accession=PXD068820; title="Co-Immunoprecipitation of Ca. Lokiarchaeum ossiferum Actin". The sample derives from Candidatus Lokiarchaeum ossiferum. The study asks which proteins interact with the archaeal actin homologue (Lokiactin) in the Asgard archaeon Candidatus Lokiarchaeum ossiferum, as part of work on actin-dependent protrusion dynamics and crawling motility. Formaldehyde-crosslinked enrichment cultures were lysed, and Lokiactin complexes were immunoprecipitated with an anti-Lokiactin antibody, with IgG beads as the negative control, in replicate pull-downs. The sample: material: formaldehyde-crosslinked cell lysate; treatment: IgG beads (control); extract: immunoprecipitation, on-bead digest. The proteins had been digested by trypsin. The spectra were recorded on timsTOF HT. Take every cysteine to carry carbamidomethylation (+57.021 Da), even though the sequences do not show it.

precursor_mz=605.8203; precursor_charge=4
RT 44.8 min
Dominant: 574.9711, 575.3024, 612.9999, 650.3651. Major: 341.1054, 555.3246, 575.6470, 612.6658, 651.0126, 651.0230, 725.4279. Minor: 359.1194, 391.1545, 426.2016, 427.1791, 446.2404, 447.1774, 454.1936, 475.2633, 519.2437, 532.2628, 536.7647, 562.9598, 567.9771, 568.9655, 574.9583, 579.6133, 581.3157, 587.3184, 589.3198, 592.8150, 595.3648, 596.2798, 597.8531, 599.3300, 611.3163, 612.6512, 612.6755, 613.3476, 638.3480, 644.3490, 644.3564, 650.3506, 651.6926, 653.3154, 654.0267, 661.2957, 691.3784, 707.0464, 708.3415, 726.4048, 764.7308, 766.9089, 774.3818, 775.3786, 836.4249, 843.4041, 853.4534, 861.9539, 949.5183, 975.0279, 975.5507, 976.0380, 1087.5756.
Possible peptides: {"EDNLLIPRDEYLSHGIHIGTK": "90%"}
Formula: C107H170N30O34 | Monoisotopic mass: 2419.2496 Da | Explained intensity: 47% | Cleavages seen: 8 of 20 | Protein: Small ribosomal subunit protein uS2 (rps2, A0ABY6I038) | Residues: 34-54 | Order not fixed by the main ion series: E1-N3, P7-E10, Y11-L12, S13-H14, G15-I16, H17-K21
Matched peaks:
ion	m/z
y5+	555.3246
y7+	725.4279
y9+	949.5183
y9++	475.2633
y11++	613.3476
y15++	861.9539
y15+++	574.9711
y16+++	612.6658
y17++	975.0279
y17+++	650.3651
b3+	359.1194
y15-NH3++	853.4534
b3-H2O+	341.1054
b4-H2O+	454.1936
int PRDEY	661.2957
int PRDEYL	774.3818
y15+++ iso1	575.3024
y16+++ iso1	612.9999